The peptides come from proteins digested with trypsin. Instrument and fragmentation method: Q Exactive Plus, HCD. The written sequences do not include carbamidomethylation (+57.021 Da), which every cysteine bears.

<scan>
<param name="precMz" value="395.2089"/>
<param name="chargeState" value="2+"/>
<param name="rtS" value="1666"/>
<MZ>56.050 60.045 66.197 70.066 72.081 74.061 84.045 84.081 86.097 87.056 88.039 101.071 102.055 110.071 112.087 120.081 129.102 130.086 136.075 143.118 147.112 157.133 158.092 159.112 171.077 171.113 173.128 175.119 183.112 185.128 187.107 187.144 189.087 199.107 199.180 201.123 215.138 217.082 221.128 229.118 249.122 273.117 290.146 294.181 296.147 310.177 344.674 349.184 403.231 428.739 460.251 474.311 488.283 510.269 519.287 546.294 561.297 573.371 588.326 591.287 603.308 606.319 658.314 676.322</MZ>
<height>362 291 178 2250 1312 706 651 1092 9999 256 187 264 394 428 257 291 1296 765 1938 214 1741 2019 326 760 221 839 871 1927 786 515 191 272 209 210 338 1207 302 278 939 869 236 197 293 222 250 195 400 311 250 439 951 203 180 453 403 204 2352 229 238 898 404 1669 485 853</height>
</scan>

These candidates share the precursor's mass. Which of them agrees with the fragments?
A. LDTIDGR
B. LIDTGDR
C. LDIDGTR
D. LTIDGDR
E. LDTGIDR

E, LDTGIDR.

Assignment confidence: 99%
Peak labels: L/I immonium 86.097 | y5 561.297 | y1 175.119 | a2 201.123 | y4 460.251 | b2 229.118 | y6 676.322 | T immonium 74.061 | y6-18 658.314 | y1-17 158.092 | y2 290.146 | R-17 immonium 112.087 | y3 403.231 | y2-17 273.117 | D immonium 88.039